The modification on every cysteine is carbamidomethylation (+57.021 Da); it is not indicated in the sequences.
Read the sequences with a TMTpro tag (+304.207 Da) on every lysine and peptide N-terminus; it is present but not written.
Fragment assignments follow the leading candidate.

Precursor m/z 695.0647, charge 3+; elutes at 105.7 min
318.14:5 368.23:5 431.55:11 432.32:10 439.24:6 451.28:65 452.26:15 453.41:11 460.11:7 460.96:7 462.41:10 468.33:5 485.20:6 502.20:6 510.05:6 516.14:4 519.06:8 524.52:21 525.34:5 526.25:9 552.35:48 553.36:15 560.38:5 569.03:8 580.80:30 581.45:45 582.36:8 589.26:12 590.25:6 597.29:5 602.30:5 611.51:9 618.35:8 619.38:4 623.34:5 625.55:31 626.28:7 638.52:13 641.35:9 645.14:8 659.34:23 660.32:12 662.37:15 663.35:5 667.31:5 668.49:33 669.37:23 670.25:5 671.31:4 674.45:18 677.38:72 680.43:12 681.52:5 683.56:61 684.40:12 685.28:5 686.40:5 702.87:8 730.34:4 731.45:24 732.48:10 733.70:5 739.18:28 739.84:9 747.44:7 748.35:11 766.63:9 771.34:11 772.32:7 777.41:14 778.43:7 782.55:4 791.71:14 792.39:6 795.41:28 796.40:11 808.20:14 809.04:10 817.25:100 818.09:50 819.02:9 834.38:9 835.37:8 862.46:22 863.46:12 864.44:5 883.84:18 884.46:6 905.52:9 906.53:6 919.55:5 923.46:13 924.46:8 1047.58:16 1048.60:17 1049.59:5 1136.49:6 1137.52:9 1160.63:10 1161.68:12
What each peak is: 451.28 = y_1 +K, 552.35 = y_2 +T, 680.43 = y_3 +Q, 795.41 = y_4 +D, 923.46 = y_5 +Q, 462.41 = y_5^2+, 519.06 = y_6^2+ +L, 611.51 = y_8^2+ +GQ, 618.35 = b_3 +ALE, 731.45 = b_4 +L, 862.46 = b_5 +M, 919.55 = b_6 +G, 1047.58 = b_7 +Q, 524.52 = b_7^2+, 1160.63 = b_8 +L, 580.80 = b_8^2+, 702.87 = b_10^2+ +QD, 766.63 = b_11^2+ +Q, 817.25 = b_12^2+ +T, 662.37 = y_3-18, 777.41 = y_4-18, 905.52 = y_5-18, 452.26 = y_1 iso1, 553.36 = y_2 iso1, 619.38 = b_3 iso1, 681.52 = y_3 iso1, 732.48 = b_4 iso1, 796.40 = y_4 iso1, 863.46 = b_5 iso1, 924.46 = y_5 iso1
Interpretation: ALELMGQLQDQTK
Assignment confidence: 0.99
PTMs: only the fixed ones; Formula: C78[13C]14H157N19[15N]4O28S; Monoisotopic mass: 2082.1640 Da; Precursor error: +4.0 ppm; Cleavages seen: 10 of 12; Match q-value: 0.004; Observed mass: 2082.172 Da; Residues whose order the peaks leave open: A1-E3

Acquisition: The sample is from Rattus norvegicus. Proteome and phosphoproteome of rat supraoptic nucleus (neuronal cell bodies) and neurointermediate lobe (axonal terminals) were compared between control rats and rats water-deprived for 48 hours. Samples were TMTpro 16-plex labelled, pooled and fractionated by high pH reversed-phase chromatography before LC-MS/MS. Sample details: strain: Sprague Dawley; material: supraoptic nucleus (neuronal cell bodies); group: treatments mixed within TMT plex: control and 48 h water deprivation; fraction: 13. Cleaved with trypsin. MS instrument: Orbitrap Fusion Lumos | fragmentation: CID. The fragment scans are low resolution (about ±0.5 m/z).